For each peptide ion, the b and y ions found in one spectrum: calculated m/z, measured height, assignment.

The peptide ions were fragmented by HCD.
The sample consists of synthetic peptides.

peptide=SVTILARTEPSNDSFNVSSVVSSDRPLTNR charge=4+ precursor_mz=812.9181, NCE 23
175.119	19	y1
187.108	45	b2
288.155	23	b3
378.727	12	y6(2+)
401.239	15	b4
635.344	9	b12(2+)
665.857	22	y12(2+)
709.373	85	y13(2+)
727.689	10	y20(3+)
736.373	10	b14(2+)
758.908	25	y14(2+)
760.040	57	y21(3+)
815.929	80	y15(2+)
871.474	24	y7
889.463	21	y16(2+)
912.450	63	y25(3+)
932.979	47	y17(2+)
950.144	71	y26(3+)
971.552	41	b9
987.839	23	y27(3+)
990.493	30	y18(2+)
1003.495	11	b19(2+)
1021.522	100	y28(3+)
1047.514	15	y19(2+)
1091.030	12	y20(2+)
1102.563	11	b21(2+)

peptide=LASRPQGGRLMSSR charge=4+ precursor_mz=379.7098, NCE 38
175.119	100	y1
185.128	13	b2
262.151	6	y2
349.183	27	y3
432.229	10	y8(2+)
444.570	21	y12(3+)
468.249	46	y13(3+)
480.223	36	y4
496.259	24	y9(2+)
544.785	76	y10(2+)
593.308	32	y5
671.356	7	b13(2+)
767.416	8	b8

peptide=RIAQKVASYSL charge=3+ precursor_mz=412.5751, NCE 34
132.102	100	y1
219.134	29	y2
270.192	7	b2
341.230	15	b3
348.729	12	b6(2+)
384.248	7	b7(2+)
427.764	4	b8(2+)
469.288	48	b4
552.812	3	b10(2+)
597.383	18	b5
696.452	10	b6
767.489	5	b7
854.521	6	b8

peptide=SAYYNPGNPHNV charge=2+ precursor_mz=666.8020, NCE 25
159.076	5	b2
232.129	1	y2
322.140	40	b3
367.683	3	y7(2+)
369.188	4	y3
424.704	5	y8(2+)
466.241	31	y4
485.203	10	b4
506.236	3	y9(2+)
580.284	4	y5
587.767	11	y10(2+)
599.246	13	b5
608.263	1	b11(2+)
623.286	1	y11(2+)
637.305	7	y6
696.299	1	b6
734.358	100	y7
753.320	1	b7
848.401	32	y8
867.363	4	b8
1011.464	19	y9
1101.475	1	b10
1174.528	3	y10

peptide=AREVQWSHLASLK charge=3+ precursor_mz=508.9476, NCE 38
147.113	87	y1
260.197	28	y2
334.708	14	y6(2+)
347.229	17	y3
357.188	22	b3
418.266	39	y4
456.257	42	b4
497.746	94	b8(2+)
531.350	35	y5
554.288	43	b9(2+)
584.315	100	b5
589.807	28	b10(2+)
633.323	6	b11(2+)
668.409	22	y6
755.441	16	y7
770.394	31	b6
857.426	96	b7
994.485	23	b8

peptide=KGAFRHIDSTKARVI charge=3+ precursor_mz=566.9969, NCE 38
132.102	11	y1
349.198	6	b6(2+)
404.229	4	b4
405.740	5	b7(2+)
458.309	11	y4
463.254	4	b8(2+)
586.404	9	y5
687.451	5	y6
697.389	5	b6
721.915	8	y12(2+)
757.434	17	y13(2+)
774.483	28	y7
785.944	100	y14(2+)
889.510	19	y8
1002.594	4	y9
1139.653	7	y10

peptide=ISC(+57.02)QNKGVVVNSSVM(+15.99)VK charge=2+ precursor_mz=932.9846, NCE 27
147.113	14	y1
246.181	17	y2
361.154	6	b3
393.217	43	y3
489.213	13	b4
492.285	16	y4
579.317	15	y5
603.255	32	b5
666.349	17	y6
688.882	7	y13(2+)
731.350	33	b6
780.392	45	y7
788.372	15	b7
810.398	11	b15(2+)
832.927	44	y15(2+)
859.932	8	b16(2+)
876.443	40	y16(2+)
879.460	55	y8
887.440	56	b8
978.529	70	y9
986.509	52	b9
1077.597	20	y10
1085.577	32	b10
1134.619	100	y11
1199.620	15	b11
1262.714	20	y12
1376.757	22	y13